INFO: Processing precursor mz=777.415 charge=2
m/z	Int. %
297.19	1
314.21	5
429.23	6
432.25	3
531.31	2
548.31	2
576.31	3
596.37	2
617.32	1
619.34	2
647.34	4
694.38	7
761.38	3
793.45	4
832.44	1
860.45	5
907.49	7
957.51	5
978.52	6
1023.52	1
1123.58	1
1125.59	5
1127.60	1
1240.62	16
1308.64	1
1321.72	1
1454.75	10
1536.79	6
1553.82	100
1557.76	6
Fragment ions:
432.25 → y4
531.31 → y5
694.38 → y6
793.45 → y7
907.49 → y8
978.52 → y9
1125.59 → y10
1240.62 → y11
1454.75 → y12
314.21 → b2
429.23 → b3
576.31 → b4
647.34 → b5
761.38 → b6
860.45 → b7
1023.52 → b8
1308.64 → b11
297.19 → b2-NH3
548.31 → a4
619.34 → a5
1553.82 → prec
Assignment: VK(+86.04)DFANVYVDAVK
Probability correct: 90%
Modifications: hydroxyisobutyrylation on K2
Calculated mass: 1552.8137 Da
Precursor neutral mass: 1552.815 Da
Residues the ladder does not order: D10-A11, V12-K13

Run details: The specimen is from Mus musculus. The study asks whether protein lactylation drives the transition from acute kidney injury to chronic kidney disease in mice. Severe and moderate ischemic AKI models (35 or 25 min bilateral renal ischemia) were compared, and the lactylome of kidney tissue was profiled over time after injury. Conditions of this sample: material: kidney. Proteolysis was carried out with trypsin. The mass spectrometer was timsTOF Pro. The software merged each recognised isotope cluster into one peak at charge 1.